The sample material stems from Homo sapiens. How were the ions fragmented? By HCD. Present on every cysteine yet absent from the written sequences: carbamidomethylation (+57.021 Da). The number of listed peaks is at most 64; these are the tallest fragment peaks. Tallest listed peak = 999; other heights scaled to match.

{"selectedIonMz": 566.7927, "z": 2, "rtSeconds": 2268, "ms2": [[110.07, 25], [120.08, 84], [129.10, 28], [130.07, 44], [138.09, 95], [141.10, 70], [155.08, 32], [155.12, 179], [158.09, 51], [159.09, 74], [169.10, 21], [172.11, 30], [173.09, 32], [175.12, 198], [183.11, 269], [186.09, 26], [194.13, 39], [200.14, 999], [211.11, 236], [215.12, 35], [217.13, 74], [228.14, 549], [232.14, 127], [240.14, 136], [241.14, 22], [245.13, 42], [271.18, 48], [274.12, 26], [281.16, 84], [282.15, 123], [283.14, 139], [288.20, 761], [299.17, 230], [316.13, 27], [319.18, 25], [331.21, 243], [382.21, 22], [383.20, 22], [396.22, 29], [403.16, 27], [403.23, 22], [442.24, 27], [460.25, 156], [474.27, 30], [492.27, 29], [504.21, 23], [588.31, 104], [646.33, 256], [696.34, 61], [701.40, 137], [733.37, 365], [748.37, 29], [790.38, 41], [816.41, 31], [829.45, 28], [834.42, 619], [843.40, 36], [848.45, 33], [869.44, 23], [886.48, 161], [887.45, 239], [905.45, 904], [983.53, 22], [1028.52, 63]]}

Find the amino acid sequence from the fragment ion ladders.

Precursor m/z 566.7927 at 2+ works out to 1131.571 Da neutral mass.

y series from the C-terminal end, starting value H2O + H+ (19.018):
y1 175.12: +156.10 = R
y2 232.14: +57.02 = G
y3 331.21: +99.07 = V
y4 460.25: +129.04 = E
y5 646.33: +186.08 = W
y6 733.37: +87.04 = S
y7 834.42: +101.05 = T
y8 905.45: +71.03 = A
The gap from the last y ion to the whole peptide (MH+) is 227.13, which corresponds to a gap (could be A + R, or L/I + N, or Q + V, in either order)

The b-ion series, read from the N-terminus, with a start of 1.007 (one proton):
b2 228.14: +227.13 = a gap (could be A + R, or L/I + N, or Q + V, in either order)
b3 299.17: +71.03 = A

Combined: <gap 227.13>ATSWEVGR. These steps give only the mass of each gap.

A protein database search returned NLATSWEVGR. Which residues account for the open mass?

NL weighs 227.127, for the gap of 227.13.
Peptide mass: 1131.567 Da (calculated).

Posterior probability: 99%
Matched peaks: {"175.12": "y1", "232.14": "y2", "331.21": "y3", "460.25": "y4", "646.33": "y5", "733.37": "y6", "834.42": "y7", "905.45": "y8", "228.14": "b2", "299.17": "b3", "158.09": "y1-NH3", "215.12": "y2-NH3", "442.24": "y4-H2O", "816.41": "y7-H2O", "211.11": "b2-NH3", "281.16": "b3-H2O", "282.15": "b3-NH3", "382.21": "b4-H2O", "383.20": "b4-NH3", "200.14": "a2", "271.18": "a3", "155.08": "int AT-H2O", "173.09": "int AT", "274.12": "int SW", "316.13": "int WE", "403.16": "int SWE", "504.21": "int TSWE", "159.09": "immonium W"}